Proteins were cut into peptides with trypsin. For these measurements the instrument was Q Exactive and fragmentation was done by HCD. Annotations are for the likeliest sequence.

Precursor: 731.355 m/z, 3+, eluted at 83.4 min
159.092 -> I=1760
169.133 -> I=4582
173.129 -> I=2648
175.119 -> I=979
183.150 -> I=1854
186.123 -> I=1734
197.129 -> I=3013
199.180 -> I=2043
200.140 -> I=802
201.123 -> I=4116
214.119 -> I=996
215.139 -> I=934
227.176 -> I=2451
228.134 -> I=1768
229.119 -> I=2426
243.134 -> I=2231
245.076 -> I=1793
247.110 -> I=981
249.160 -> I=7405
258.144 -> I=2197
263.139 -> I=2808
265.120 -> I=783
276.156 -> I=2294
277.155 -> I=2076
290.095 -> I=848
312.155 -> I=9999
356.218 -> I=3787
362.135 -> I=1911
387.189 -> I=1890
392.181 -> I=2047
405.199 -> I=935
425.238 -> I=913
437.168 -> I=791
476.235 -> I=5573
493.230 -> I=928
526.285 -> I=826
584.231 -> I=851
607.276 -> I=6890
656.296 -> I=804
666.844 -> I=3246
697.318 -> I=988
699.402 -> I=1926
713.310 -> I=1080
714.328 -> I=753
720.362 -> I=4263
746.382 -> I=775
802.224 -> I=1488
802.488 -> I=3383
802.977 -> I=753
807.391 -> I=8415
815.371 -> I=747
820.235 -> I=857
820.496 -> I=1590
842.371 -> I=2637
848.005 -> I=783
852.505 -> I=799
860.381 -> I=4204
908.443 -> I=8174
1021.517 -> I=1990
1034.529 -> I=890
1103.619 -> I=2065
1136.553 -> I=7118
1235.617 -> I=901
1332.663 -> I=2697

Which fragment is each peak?
276.156 = y(2) | 405.199 = y(3) | 476.235 = y(4) | 607.276 = y(5) | 720.362 = y(6) | 807.391 = y(7) | 908.443 = y(8) | 1021.517 = y(9) | 1136.553 = y(10) | 1235.617 = y(11) | 1332.663 = y(12) | 666.844 = y(12)++ | 277.155 = b(2) | 392.181 = b(3) | 493.230 = b(4) | 656.296 = b(5) | 713.310 = b(6) | 860.381 = b(7) | 258.144 = y(2)-H2O | 387.189 = y(3)-H2O | 842.371 = b(7)-H2O | 249.160 = a(2) | 169.133 = int(PV-CO) | 173.129 = int(SL-CO) | 197.129 = int(PV) | 201.123 = int(SL) | 215.139 = int(LT) | 229.119 = int(DL) | 247.110 = int(TY-H2O) | 265.120 = int(TY) | 312.155 = int(PVD) | 425.238 = int(PVDL) | 437.168 = int(DTYG) | 526.285 = int(PVDLT)

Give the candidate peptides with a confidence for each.
#1 LYDTYGFPVDLTSLMAEEK - 0.99